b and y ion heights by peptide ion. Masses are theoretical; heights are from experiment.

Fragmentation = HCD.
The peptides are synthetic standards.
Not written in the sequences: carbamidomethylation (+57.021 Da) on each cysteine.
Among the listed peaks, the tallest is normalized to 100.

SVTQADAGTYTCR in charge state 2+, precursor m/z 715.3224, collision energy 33
175.119	9	y1
187.108	46	b2
288.155	13	b3
335.150	9	y2
436.197	17	y3
487.251	7	b5
571.748	1	y10^2
599.261	21	y4
602.278	2	b6
622.272	2	y11^2
700.308	18	y5
757.330	75	y6
828.367	75	y7
943.394	89	y8
1014.431	100	y9
1142.490	21	y10
1243.537	23	y11

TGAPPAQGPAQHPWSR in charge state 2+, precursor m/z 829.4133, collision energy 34
159.076	8	b2
175.119	8	y1
230.114	8	b3
262.151	4	y2
545.283	26	y4
623.315	5	b7
666.334	16	y12^2
682.342	10	y5
714.860	100	y13^2
978.490	16	y8
1035.512	30	y9
1163.570	12	y10
1234.608	5	y11
1331.660	29	y12
1428.713	5	y13

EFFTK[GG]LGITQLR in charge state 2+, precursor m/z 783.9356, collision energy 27
175.119	7	y1
277.118	16	b2
288.203	7	y2
416.262	9	y3
424.187	7	b3
517.309	36	y4
521.822	7	y8^2
525.234	5	b4
572.346	24	y9^2
630.393	12	y5
645.880	34	y10^2
687.415	100	y6
719.414	4	y11^2
767.372	8	b5
800.499	71	y7
880.456	13	b6
937.478	3	b7
1042.637	25	y8
1050.562	7	b8
1143.684	24	y9
1151.609	2	b9
1279.668	1	b10
1290.753	10	y10
1392.752	2	b11

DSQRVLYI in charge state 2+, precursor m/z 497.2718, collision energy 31
132.102	36	y1
203.066	3	b2
244.117	4	b4^2
293.651	5	b5^2
295.165	36	y2
350.193	4	b6^2
487.226	19	b4
586.294	44	b5
663.419	6	y5
699.378	100	b6
791.477	6	y6
862.442	47	b7

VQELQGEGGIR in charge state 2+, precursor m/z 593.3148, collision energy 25
175.119	6	y1
228.134	100	b2
288.203	1	y2
345.224	3	y3
357.177	52	b3
358.688	2	y7^2
402.246	18	y4
415.230	2	y8^2
470.261	16	b4
479.751	2	y9^2
531.289	6	y5
543.781	22	y10^2
588.310	55	y6
598.320	7	b5
716.369	37	y7
784.384	2	b7
829.453	28	y8
958.495	71	y9
1086.554	1	y10

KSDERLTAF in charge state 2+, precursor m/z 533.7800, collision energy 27
166.086	18	y1
216.134	6	b2
237.123	9	y2
331.161	9	b3
338.171	2	y3
415.722	15	b7^2
451.241	41	b8^2
607.356	6	y5
616.305	2	b5
729.389	4	b6
736.399	24	y6
830.437	4	b7
851.426	28	y7
901.474	10	b8
938.458	100	y8

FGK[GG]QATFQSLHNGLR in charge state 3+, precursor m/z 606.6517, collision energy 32
175.119	41	y1
205.097	14	b2
298.667	26	y5^2
345.224	8	y3
398.725	10	y7^2
447.235	56	b3
459.267	68	y4
536.288	22	y9^2
575.294	14	b4
586.812	30	y10^2
596.326	100	y5
622.331	79	y11^2
686.360	34	y12^2
709.410	27	y6
747.378	22	b6
796.442	87	y7
807.429	17	y13^2
835.940	12	y14^2
924.501	38	y8
1071.569	22	y9
1172.617	20	y10
1243.654	18	y11

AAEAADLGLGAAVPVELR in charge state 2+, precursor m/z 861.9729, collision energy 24
143.081	2	b2
175.119	3	y1
272.124	8	b3
288.203	7	y2
343.161	8	b4
414.198	6	b5
417.246	5	y3
529.225	15	b6
613.367	100	y5
642.309	21	b7
699.331	19	b8
712.435	24	y6
783.472	31	y7
812.415	28	b9
854.509	25	y8
869.436	13	b10
911.531	88	y9
940.473	16	b11
1011.511	18	b12
1024.615	21	y10
1081.636	66	y11
1110.579	26	b13
1194.720	14	y12
1309.747	17	y13
1380.785	7	y14
1451.822	3	y15

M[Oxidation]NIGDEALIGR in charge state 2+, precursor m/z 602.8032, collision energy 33
175.119	5	y1
232.140	15	y2
262.086	36	b2
345.224	9	y3
375.170	25	b3
458.309	8	y4
529.346	14	y5
547.218	1	b5
658.388	22	y6
773.415	14	y7
830.437	100	y8
943.521	25	y9
1057.564	5	y10